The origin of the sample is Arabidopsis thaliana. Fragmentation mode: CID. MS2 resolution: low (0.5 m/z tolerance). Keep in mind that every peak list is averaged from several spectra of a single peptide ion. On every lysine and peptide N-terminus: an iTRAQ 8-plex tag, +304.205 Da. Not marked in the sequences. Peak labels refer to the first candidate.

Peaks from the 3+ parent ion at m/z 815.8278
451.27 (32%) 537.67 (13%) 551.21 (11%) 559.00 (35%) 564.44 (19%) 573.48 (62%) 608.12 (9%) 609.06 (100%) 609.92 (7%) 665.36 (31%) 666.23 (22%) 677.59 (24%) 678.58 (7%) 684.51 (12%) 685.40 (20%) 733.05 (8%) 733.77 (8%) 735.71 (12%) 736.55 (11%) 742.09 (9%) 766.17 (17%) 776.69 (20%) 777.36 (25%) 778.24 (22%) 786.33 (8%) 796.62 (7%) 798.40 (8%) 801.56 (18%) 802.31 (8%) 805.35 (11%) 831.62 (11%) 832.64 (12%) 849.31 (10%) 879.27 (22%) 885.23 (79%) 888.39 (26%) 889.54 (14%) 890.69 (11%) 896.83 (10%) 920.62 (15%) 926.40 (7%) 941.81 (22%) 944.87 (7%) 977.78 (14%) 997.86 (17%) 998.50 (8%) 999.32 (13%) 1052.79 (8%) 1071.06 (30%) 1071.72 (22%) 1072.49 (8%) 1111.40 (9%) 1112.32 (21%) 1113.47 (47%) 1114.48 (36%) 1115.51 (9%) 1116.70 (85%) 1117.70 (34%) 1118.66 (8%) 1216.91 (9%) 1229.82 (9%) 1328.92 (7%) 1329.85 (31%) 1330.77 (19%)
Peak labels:
* 451.27 = y1
* 564.44 = y2
* 677.59 = y3
* 776.69 = y4
* 1116.70 = y7
* 559.00 = y7^2
* 1229.82 = y8
* 920.62 = b6
* 977.78 = b7
* 573.48 = b9^2
* 1216.91 = b10
* 609.06 = b10^2
* 1329.85 = b11
* 665.36 = b11^2
* 885.23 = b15^2
* 941.81 = b16^2
* 998.50 = b17^2
* 831.62 = b5-H2O
* 678.58 = y3 13C
* 1117.70 = y7 13C
* 1330.77 = b11 13C
Sequence: VINFAAGPAALPENVLLK - 0.99
Matched intensity: 52% | Stretches of unproven order: V1-A6, P8-A9, P12-N14